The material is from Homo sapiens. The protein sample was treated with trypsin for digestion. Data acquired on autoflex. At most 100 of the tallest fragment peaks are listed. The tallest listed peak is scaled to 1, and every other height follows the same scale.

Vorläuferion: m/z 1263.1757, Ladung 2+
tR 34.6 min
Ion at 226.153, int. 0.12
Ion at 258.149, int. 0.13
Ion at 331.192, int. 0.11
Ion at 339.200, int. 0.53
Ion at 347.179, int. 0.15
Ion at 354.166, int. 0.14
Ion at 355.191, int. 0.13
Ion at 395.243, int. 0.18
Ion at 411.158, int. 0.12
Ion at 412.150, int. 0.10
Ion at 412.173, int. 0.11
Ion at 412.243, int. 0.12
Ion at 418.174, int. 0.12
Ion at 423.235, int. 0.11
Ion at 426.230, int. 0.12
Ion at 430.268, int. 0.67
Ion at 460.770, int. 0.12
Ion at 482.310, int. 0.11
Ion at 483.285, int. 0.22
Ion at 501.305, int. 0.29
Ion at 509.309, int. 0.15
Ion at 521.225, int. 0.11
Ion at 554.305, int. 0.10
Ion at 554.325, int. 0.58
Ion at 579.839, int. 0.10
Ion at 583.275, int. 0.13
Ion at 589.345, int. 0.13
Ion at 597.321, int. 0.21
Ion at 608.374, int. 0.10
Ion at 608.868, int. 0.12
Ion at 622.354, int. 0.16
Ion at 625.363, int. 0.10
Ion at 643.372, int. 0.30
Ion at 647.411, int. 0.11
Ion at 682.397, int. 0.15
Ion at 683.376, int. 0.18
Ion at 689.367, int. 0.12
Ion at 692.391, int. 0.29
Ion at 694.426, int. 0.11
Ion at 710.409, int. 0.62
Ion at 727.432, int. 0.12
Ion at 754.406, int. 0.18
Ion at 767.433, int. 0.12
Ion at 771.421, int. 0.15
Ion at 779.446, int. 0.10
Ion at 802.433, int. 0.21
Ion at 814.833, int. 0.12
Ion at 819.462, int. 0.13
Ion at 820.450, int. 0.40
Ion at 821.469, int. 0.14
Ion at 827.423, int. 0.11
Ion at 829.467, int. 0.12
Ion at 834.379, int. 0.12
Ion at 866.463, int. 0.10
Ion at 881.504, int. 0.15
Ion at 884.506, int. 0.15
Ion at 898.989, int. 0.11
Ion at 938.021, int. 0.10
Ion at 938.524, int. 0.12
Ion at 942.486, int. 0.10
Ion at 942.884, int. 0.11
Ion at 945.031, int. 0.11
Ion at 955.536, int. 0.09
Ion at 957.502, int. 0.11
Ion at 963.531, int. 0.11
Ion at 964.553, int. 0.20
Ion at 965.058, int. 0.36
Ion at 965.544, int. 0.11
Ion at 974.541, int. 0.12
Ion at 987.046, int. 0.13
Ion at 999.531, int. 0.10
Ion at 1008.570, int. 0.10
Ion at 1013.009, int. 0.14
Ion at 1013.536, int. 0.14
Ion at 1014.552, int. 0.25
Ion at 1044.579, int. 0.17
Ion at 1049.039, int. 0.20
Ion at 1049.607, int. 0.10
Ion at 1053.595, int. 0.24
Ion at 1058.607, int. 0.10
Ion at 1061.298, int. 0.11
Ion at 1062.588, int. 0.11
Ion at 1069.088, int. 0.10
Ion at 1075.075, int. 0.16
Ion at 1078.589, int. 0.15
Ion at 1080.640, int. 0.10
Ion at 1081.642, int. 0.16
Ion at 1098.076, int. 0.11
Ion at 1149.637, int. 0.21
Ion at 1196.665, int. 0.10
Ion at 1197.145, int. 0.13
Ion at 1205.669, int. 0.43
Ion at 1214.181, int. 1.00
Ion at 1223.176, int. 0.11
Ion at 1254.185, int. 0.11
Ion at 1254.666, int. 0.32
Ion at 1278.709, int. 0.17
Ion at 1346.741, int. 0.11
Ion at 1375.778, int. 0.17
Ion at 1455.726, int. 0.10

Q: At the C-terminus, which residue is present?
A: Lysine, written K.

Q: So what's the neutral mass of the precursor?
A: 2524.337 Da, i.e. (m/z − 1.00728) × 2.

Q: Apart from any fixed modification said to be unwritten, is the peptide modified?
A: Yes. To be listed: phosphorylation on S12.

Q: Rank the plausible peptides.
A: ELEKPIQSKPQS(+79.97)PVIQAAAVSPK
Reliability: firm

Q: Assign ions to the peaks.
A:
| m/z | ion |
|---|---|
| 331.192 | y3 |
| 430.268 | y4 |
| 501.305 | y5 |
| 643.372 | y7 |
| 771.421 | y8 |
| 884.506 | y9 |
| 1080.640 | y11 |
| 1013.536 | y19 2+ |
| 597.321 | b5 |
| 710.409 | b6 |
| 1053.595 | b9 |
| 1278.709 | b11 |
| 1013.009 | b18 2+ |
| 1098.076 | b20 2+ |
| 226.153 | y2-H2O |
| 483.285 | y5-H2O |
| 554.325 | y6-H2O |
| 625.363 | y7-H2O |
| 754.406 | y8-NH3 |
| 1455.726 | y14-NH3 |
| 964.553 | y19-H3PO4 2+ |
| 1069.088 | y20-NH3 2+ |
| 354.166 | b3-H2O |
| 692.391 | b6-H2O |
| 820.450 | b7-H2O |
| 1214.181 | p-H3PO4 2+ |
| 1254.185 | p-H2O 2+ |
| 1254.666 | p-NH3 2+ |
| 339.200 | internal-PIQ |
| 426.230 | internal-PIQS |
| 509.309 | internal-PVIQA |
| 965.058 | y19-H3PO4 2+ isotope |

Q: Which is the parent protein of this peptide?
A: Brefeldin A-inhibited guanine nucleotide-exchange protein 2 (ARFGEF2, Q9Y6D5), residues 207 to 229.

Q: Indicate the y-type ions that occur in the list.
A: y3, y4, y5, y7, y8, y9, y11 and y19.

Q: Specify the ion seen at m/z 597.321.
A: m/z 597.321 is due to b5, that is, the first 5 residues (ELEKP), charge 1+.